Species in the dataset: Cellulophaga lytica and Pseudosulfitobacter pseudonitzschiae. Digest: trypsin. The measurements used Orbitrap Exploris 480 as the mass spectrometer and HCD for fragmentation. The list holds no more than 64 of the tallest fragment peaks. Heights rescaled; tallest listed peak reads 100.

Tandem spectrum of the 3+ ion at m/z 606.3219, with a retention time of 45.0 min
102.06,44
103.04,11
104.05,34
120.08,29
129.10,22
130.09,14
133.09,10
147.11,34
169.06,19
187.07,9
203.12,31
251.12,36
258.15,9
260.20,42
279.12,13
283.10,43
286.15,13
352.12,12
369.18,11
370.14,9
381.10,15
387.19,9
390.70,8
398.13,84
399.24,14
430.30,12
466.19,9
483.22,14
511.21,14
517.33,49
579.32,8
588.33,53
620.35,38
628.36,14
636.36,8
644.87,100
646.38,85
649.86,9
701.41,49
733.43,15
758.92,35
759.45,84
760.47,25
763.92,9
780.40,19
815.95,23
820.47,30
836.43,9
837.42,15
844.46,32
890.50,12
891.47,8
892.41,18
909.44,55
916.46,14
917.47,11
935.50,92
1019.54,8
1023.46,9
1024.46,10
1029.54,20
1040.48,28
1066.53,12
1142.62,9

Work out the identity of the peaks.
147.11 y1+ +K | 260.20 y2+ +I | 430.30 y4+ +GI | 517.33 y5+ +S | 646.38 y6+ +E | 890.50 y8+ +ML | 1019.54 y9+ +E | 588.33 y10++ +R | 644.87 y11++ +L | 701.41 y12++ +L | 758.92 y13++ +D | 815.95 y14++ +N | 844.46 y15++ +G | 187.07 b2+ +EG | 129.10 y1-H2O+ | 130.09 y1-NH3+ | 628.36 y6-H2O+ | 579.32 y10-H2O++ | 169.06 b2-H2O+ | 283.10 b3-H2O+ | 398.13 b4-H2O+ | 511.21 b5-H2O+ | 780.40 b7-H2O+ | 390.70 b7-H2O++ | 909.44 b8-H2O+ | 1040.48 b9-H2O+ | 102.06 a1+ | 258.15 int. SGI | 286.15 int. RE | 387.19 int. LESG | 399.24 int. LRE | 104.05 imm M

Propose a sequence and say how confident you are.
#1 EGNDLLREMLESGIIK | confident
Probably mixed in: FMDSIANLFR (2+), giving 279.12 b2+ | 620.35 y5+ | 733.43 y6+ | 820.47 y7+ | 935.50 y8+ | 1066.53 y9+